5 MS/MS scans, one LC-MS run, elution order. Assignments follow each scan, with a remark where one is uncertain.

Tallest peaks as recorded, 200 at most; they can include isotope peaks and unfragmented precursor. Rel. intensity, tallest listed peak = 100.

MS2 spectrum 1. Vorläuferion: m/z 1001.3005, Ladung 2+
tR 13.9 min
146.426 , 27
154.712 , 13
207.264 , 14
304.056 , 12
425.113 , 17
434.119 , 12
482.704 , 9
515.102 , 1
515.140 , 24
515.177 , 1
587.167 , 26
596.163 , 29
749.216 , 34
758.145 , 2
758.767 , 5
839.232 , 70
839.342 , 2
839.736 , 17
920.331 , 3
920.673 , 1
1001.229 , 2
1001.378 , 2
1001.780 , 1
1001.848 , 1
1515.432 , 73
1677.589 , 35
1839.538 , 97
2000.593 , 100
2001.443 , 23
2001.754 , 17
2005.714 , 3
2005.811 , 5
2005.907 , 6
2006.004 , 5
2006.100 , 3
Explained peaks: none
Putative IDs: no peptide assigned

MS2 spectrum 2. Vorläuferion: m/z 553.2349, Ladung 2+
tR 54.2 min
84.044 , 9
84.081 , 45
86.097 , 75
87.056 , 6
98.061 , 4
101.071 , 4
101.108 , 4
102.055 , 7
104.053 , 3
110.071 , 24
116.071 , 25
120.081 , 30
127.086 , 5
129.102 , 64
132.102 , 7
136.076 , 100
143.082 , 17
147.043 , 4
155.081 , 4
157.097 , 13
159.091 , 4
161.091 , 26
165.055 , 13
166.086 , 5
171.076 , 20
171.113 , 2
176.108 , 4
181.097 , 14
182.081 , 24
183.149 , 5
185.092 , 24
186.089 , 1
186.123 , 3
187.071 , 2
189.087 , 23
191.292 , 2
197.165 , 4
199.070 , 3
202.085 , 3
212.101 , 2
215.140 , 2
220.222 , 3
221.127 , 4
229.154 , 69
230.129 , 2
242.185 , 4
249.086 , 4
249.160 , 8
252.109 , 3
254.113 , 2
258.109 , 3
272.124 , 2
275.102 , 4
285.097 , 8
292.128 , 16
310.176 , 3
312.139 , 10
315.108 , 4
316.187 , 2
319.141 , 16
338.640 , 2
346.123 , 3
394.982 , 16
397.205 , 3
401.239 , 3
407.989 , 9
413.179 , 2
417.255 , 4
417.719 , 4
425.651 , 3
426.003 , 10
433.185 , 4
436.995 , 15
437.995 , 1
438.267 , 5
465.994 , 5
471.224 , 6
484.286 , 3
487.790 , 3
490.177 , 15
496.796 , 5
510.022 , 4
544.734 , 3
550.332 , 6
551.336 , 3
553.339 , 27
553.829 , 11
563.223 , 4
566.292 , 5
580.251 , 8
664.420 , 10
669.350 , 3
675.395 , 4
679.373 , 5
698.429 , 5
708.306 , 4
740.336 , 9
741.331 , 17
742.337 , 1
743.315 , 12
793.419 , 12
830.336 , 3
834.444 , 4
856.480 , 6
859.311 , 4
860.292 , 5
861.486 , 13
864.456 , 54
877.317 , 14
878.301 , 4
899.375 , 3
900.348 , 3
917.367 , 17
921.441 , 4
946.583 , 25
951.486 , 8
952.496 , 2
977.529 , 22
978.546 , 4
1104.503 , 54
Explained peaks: 182.081 y1 +Y, 319.141 y2 +H, 433.185 y3 +N, 580.251 y4 +F, 743.315 y5 +Y, 830.336 y6 +S, 917.367 y7 +S, 189.087 b2 +ST, 563.223 y4-NH3, 899.375 y7-H2O, 900.348 y7-NH3, 171.076 b2-H2O, 258.109 b3-H2O, 161.091 a2, 87.056 Imm-N, 110.071 Imm-H, 120.081 Imm-F, 136.076 Imm-Y
Putative IDs:
1. STSSYFNHY 99%
Elemental formula: C50H64N12O17 | Calculated mass: 1104.4512 Da | Error: +3.6 ppm | Share of listed intensity explained: 25% | Backbone bonds with an ion: 7 of 8 | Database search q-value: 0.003 | Residues whose order the peaks leave open: S1-T2

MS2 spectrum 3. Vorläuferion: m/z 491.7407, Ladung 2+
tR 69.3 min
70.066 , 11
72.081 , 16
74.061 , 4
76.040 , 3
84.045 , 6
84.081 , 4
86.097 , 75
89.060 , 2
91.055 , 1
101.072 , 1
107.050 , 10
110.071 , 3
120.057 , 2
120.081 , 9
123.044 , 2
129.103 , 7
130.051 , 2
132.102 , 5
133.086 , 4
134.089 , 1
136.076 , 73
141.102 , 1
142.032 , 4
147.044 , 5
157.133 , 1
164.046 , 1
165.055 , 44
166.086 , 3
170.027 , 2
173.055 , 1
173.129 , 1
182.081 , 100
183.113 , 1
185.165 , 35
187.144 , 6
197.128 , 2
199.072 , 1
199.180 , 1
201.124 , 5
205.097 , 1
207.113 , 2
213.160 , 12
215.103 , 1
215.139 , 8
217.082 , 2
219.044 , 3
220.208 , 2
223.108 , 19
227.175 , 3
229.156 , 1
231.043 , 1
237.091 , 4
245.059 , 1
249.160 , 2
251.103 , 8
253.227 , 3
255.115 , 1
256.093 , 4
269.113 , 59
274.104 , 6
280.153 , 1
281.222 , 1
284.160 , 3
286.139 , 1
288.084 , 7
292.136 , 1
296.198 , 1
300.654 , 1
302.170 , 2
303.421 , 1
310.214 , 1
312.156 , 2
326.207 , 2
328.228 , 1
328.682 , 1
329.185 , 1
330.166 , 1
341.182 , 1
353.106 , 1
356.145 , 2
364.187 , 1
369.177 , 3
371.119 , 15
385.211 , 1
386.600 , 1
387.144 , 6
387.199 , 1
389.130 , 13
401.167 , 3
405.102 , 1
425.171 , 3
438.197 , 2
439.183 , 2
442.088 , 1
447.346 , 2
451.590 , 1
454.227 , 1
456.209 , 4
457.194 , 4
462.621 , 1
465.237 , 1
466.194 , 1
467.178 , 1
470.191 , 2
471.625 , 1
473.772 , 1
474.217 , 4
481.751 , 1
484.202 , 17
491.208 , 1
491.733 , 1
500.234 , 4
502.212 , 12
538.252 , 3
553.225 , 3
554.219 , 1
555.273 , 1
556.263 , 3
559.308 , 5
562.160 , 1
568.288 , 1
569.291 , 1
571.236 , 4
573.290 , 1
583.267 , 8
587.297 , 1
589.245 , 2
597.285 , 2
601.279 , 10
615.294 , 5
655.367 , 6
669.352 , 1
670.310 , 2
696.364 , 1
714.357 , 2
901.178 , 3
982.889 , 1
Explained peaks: 182.081 y1 +Y, 269.113 y2 +S, 213.160 b2 +LV, 385.211 b4 +DG, 500.234 b5 +D, 601.279 b6 +T, 714.357 b7 +L, 251.103 y2-H2O, 364.187 y3-H2O, 465.237 y4-H2O, 583.267 b6-H2O, 696.364 b7-H2O, 185.165 a2, 573.290 a6, 173.055 internal DG, 173.129 internal LS-CO, 183.113 internal LS-H2O, 187.144 internal TL-CO, 197.128 internal TL-H2O, 199.072 internal DT-H2O, 201.124 internal LS, 215.103 internal VD, 215.139 internal TL, 217.082 internal DT, 256.093 internal GDT-H2O, 274.104 internal GDT, 284.160 internal TLS-H2O, 288.084 internal DGD, 302.170 internal TLS, 312.156 internal DTL-H2O, 330.166 internal DTL, 389.130 internal DGDT, 72.081 Imm-V, 74.061 Imm-T, 86.097 Imm-L/I, 136.076 Imm-Y
Putative IDs:
1. LVDGDTLSY 80%

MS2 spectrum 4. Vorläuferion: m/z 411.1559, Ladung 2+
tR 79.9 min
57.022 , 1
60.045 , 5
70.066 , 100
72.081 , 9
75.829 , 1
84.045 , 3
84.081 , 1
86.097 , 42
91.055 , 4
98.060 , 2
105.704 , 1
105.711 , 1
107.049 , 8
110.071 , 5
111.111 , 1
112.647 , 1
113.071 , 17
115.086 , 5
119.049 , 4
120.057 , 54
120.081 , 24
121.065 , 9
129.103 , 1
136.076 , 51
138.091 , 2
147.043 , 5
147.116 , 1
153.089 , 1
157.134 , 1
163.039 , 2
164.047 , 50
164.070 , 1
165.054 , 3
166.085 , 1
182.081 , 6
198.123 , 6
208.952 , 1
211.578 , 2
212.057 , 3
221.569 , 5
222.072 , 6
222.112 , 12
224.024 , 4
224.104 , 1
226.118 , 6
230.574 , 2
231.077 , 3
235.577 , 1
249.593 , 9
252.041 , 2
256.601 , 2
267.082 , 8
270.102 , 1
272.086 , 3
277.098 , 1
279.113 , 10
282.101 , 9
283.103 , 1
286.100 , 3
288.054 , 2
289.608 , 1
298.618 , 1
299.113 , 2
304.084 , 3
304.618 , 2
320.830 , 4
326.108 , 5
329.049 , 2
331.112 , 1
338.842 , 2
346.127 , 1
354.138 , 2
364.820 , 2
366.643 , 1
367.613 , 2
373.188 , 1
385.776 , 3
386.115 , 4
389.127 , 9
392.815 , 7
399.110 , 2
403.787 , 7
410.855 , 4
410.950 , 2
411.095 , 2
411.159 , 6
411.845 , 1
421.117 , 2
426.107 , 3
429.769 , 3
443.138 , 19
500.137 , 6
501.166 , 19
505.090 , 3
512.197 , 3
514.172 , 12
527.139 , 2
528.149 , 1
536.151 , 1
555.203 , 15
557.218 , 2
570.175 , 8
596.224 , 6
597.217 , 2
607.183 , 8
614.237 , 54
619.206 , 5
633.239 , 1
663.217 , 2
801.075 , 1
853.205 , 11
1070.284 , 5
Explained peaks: none
Putative IDs: no peptide assigned

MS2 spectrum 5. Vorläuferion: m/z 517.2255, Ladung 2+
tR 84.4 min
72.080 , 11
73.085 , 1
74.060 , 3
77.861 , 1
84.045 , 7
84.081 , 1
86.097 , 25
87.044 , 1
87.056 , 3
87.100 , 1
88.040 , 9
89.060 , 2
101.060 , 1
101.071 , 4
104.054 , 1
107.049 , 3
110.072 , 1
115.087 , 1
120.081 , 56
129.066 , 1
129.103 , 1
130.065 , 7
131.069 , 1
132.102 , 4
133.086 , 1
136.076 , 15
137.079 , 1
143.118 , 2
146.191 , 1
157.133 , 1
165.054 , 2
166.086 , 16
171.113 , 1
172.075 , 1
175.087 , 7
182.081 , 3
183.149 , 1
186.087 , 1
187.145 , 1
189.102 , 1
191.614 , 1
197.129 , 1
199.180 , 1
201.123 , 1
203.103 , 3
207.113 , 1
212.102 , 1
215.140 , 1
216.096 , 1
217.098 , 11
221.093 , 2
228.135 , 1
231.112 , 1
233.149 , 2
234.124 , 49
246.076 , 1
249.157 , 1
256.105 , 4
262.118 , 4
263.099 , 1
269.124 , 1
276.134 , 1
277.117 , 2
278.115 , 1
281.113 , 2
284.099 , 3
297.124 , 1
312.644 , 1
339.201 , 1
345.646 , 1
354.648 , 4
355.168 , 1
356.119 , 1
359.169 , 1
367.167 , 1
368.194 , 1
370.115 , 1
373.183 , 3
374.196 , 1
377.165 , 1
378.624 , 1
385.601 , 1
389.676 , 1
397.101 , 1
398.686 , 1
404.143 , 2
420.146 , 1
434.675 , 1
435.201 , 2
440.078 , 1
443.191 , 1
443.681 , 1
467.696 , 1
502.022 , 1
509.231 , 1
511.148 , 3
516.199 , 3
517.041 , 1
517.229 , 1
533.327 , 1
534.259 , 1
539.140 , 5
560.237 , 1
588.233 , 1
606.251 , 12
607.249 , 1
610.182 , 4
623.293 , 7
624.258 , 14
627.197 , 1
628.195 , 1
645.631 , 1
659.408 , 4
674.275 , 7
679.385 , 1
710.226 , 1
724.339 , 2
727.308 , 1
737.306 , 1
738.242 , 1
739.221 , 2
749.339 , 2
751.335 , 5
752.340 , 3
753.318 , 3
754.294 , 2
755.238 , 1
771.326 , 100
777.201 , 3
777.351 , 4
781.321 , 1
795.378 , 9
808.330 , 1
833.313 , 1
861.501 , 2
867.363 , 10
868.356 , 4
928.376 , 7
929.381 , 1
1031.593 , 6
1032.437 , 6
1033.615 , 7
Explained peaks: none
Putative IDs: none found

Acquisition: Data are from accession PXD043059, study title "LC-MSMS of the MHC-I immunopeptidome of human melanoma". Species: Homo sapiens. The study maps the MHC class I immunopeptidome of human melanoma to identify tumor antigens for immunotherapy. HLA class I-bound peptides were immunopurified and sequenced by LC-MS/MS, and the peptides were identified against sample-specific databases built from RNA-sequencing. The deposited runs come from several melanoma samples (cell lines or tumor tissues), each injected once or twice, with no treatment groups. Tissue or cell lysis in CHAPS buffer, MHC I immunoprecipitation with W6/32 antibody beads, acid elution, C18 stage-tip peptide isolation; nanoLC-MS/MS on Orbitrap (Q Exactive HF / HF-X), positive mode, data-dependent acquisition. The sample: extract: MHC class I immunoprecipitated peptides. There was no protease digestion in this experiment.